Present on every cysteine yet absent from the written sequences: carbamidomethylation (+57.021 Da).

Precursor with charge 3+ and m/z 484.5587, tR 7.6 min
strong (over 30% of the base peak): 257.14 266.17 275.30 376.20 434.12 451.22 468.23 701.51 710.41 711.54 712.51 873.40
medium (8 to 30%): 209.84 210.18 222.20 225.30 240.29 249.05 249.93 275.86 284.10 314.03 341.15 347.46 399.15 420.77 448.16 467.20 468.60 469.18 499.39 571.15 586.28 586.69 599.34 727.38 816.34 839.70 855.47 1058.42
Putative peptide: HQQGQGDDSSHKK (99%)
PTMs: none; Calculated monoisotopic mass: 1450.6549 Da; Backbone bonds with an ion: 9 of 12; Order not shown by the fragments: H1-Q2, S10-H11
Fragment assignments: {"275.30": "y2", "499.39": "y4", "586.28": "y5", "701.51": "y6", "816.34": "y7", "873.40": "y8", "1058.42": "y10", "266.17": "b2", "451.22": "b4", "376.20": "b7++", "257.14": "y2-H2O", "855.47": "y8-H2O", "249.05": "b2-NH3", "468.23": "b9-H2O++", "434.12": "b8++ or b4-NH3"}

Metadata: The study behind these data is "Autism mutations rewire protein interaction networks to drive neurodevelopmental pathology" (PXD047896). Sample source (organism): Homo sapiens. Sample details: method: Orbitrap Fusion Lumos, label-free. Protein cleavage by trypsin. Fragmentation was carried out by HCD. The fragment scans are low resolution (about ±0.5 m/z).